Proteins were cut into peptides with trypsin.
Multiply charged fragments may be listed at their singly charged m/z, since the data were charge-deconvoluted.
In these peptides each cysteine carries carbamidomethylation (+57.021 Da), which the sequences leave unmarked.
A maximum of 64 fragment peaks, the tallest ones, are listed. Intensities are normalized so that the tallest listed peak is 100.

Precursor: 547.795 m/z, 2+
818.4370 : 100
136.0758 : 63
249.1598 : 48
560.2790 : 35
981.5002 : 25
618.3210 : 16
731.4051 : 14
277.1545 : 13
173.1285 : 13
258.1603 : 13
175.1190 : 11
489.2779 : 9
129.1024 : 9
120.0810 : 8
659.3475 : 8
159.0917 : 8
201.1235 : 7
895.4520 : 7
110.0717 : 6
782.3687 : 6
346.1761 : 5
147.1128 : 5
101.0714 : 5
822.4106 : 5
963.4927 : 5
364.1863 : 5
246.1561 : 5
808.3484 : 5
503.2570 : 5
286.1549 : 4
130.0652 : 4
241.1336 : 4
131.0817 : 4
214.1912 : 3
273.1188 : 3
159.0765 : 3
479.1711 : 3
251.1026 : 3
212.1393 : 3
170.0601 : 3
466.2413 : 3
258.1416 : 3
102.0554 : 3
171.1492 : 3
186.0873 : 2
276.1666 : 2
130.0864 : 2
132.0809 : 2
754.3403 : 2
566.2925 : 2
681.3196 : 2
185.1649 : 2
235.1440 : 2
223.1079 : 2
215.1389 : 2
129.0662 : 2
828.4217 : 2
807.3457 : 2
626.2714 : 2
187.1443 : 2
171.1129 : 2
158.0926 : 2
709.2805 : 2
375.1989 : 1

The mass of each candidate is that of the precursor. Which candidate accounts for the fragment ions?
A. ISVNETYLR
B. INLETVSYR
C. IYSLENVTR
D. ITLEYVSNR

IYSLENVTR, choice C.

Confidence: 99%
Explained peaks:
* 102.0554 = immonium E
* 136.0758 = immonium Y
* 158.0926 = y1-NH3
* 173.1285 = SL-CO internal
* 175.1190 = y1
* 201.1235 = SL internal
* 223.1079 = YS-CO internal
* 249.1598 = a2
* 251.1026 = YS internal
* 276.1666 = y2
* 277.1545 = b2
* 346.1761 = b3-H2O
* 364.1863 = b3
* 489.2779 = y4
* 618.3210 = y5
* 731.4051 = y6
* 818.4370 = y7
* 963.4927 = y8-H2O
* 981.5002 = y8